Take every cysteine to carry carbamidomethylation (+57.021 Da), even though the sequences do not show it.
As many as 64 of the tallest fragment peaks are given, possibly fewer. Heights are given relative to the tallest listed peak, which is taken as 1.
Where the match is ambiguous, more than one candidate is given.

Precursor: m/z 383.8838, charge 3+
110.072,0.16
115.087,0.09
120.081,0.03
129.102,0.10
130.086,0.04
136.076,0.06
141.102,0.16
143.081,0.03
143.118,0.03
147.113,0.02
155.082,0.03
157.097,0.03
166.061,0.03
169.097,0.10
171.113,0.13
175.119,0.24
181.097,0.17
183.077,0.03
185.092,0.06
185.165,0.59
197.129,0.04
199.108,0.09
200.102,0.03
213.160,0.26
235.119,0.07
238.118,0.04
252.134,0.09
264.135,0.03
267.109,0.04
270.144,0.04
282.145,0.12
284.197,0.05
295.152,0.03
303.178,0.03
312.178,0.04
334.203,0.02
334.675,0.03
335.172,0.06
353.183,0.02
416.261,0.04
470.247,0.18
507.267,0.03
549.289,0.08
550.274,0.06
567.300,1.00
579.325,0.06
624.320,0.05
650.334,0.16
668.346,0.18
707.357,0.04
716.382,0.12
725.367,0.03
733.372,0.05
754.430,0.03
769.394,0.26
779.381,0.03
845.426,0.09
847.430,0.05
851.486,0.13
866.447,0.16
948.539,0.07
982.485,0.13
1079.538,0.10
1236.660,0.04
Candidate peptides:
#1 LVAPTTPGTHR: 99%
Molecular formula: C50H84N16O15 | Precursor mass error: -0.6 ppm | Explained intensity: 67% | Precursor neutral mass: 1148.630 Da | Residues the ladder does not order: L1-V2, G8-T9
Explained peaks: 567.30 y5; 185.17 a2; 769.39 y7; 213.16 b2; 175.12 y1; 668.35 y6; 470.25 y4; 181.10 internal PT-H2O; 110.07 H immonium; 866.45 y8; 141.10 internal AP-CO; 650.33 y6-H2O; 171.11 internal VA; 169.10 internal AP; 199.11 internal PT; 252.13 internal APT-H2O; 549.29 y5-H2O; 550.27 y5-NH3; 284.20 b3; 312.18 y2; 270.14 internal APT; 334.68 y6^2; 295.15 y2-NH3; 143.12 internal VA-CO; 155.08 internal PG

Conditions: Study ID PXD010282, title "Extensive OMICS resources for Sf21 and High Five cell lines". Organisms in this study: Spodoptera frugiperda and Trichoplusia ni. Recorded for this sample: strain: Sf21; material: cells; extract: tryptic peptides, high pH reversed-phase prefractionated; method: MaxQuant Andromeda peak list, HCD FTMS. The enzyme used for digestion was trypsin. Processing: isotope clusters collapsed and converted to charge 1; other peaks left as measured.